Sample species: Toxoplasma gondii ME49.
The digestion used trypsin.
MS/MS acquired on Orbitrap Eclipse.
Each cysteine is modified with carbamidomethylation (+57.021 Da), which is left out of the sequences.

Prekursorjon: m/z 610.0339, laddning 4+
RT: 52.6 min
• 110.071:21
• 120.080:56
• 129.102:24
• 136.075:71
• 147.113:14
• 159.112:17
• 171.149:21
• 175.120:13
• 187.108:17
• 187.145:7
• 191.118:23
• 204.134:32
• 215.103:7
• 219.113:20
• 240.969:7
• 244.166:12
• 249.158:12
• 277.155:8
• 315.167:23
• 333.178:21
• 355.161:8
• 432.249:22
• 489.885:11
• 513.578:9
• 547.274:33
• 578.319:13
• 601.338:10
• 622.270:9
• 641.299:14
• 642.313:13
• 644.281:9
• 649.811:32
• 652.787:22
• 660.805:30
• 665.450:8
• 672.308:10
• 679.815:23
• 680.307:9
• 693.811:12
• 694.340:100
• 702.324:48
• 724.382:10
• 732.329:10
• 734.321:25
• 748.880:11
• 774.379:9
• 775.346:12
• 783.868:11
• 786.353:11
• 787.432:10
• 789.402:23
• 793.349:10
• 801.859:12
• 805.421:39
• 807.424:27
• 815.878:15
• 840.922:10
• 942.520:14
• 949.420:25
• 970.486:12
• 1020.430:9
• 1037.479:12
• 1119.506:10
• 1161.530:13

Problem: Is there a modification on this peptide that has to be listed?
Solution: Yes, it bears oxidation on M12.

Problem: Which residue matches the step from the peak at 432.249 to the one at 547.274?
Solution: Taking the difference yields 115.025, in agreement with aspartate (D), residue mass 115.027.

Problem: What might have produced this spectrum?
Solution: VSGHYQNYKENM(ox)YLFDVEGK - 99%

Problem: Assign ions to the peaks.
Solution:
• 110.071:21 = imm(H)
• 120.080:56 = imm(F)
• 129.102:24 = y1-H2O
• 136.075:71 = imm(Y)
• 147.113:14 = y1
• 159.112:17 = a2
• 171.149:21 = unassigned
• 175.120:13 = unassigned
• 187.108:17 = b2
• 187.145:7 = unassigned
• 191.118:23 = unassigned
• 204.134:32 = y2
• 215.103:7 = int. DV
• 219.113:20 = unassigned
• 240.969:7 = unassigned
• 244.166:12 = unassigned
• 249.158:12 = int. YL-CO
• 277.155:8 = int. YL
• 315.167:23 = y3-H2O
• 333.178:21 = y3
• 355.161:8 = unassigned
• 432.249:22 = y4
• 489.885:11 = b12^3+
• 513.578:9 = unassigned
• 547.274:33 = y5
• 578.319:13 = unassigned
• 601.338:10 = unassigned
• 622.270:9 = unassigned
• 641.299:14 = unassigned
• 642.313:13 = unassigned
• 644.281:9 = unassigned
• 649.811:32 = unassigned
• 652.787:22 = unassigned
• 660.805:30 = b11^2+
• 665.450:8 = unassigned
• 672.308:10 = b6
• 679.815:23 = unassigned
• 680.307:9 = unassigned
• 693.811:12 = unassigned
• 694.340:100 = y6
• 702.324:48 = b17^3+
• 724.382:10 = unassigned
• 732.329:10 = unassigned
• 734.321:25 = b12^2+
• 748.880:11 = unassigned
• 774.379:9 = unassigned
• 775.346:12 = unassigned
• 783.868:11 = unassigned
• 786.353:11 = b7
• 787.432:10 = unassigned
• 789.402:23 = y7-H2O
• 793.349:10 = unassigned
• 801.859:12 = unassigned
• 805.421:39 = unassigned
• 807.424:27 = y7
• 815.878:15 = unassigned
• 840.922:10 = unassigned
• 942.520:14 = unassigned
• 949.420:25 = b8
• 970.486:12 = y8
• 1020.430:9 = unassigned
• 1037.479:12 = unassigned
• 1119.506:10 = unassigned
• 1161.530:13 = unassigned

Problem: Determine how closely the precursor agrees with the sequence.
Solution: Computed m/z 610.0337, giving +0.4 ppm error.

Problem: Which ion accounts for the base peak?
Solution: Peak at m/z 694.340, assigned y6: the last 6 residues (FDVEGK), charge 1+.